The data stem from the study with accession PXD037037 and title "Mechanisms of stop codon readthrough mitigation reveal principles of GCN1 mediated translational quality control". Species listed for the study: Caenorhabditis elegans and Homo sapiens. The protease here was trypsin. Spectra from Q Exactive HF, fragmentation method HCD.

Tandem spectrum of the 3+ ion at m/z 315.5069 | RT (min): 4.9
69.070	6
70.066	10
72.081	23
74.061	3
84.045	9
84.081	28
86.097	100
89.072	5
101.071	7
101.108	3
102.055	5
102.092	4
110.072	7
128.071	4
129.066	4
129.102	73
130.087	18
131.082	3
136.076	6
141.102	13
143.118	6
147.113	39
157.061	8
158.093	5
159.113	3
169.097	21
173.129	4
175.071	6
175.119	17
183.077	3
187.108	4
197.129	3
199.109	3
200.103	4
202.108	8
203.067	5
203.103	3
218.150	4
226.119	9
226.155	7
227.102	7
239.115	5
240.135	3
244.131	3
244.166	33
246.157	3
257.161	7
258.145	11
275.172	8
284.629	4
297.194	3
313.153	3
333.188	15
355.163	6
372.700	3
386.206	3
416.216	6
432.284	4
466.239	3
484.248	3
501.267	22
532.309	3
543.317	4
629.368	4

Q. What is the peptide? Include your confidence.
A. ISDKPEQK (near certain)

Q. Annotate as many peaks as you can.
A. {"P immonium": 70.066, "y1++": 74.061, "E-H2O immonium": 84.045, "K-NH3 immonium": 84.081, "L/I immonium": 86.097, "Q immonium": 101.071, "K immonium": 101.108, "E immonium": 102.055, "y1-H2O": 129.102, "y1-NH3": 130.087, "y1": 147.113, "a2": 173.129, "y2-H2O": 257.161, "y2-NH3": 258.145, "y2": 275.172, "internal PEQ": 355.163, "y6++": 372.700, "y3-H2O": 386.206, "y7++": 416.216, "y4-NH3": 484.248, "y4": 501.267, "y5": 629.368}

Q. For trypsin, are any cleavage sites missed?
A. There are none.

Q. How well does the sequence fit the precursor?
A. Using the theoretical m/z of 315.5064, one obtains an error of +1.5 ppm.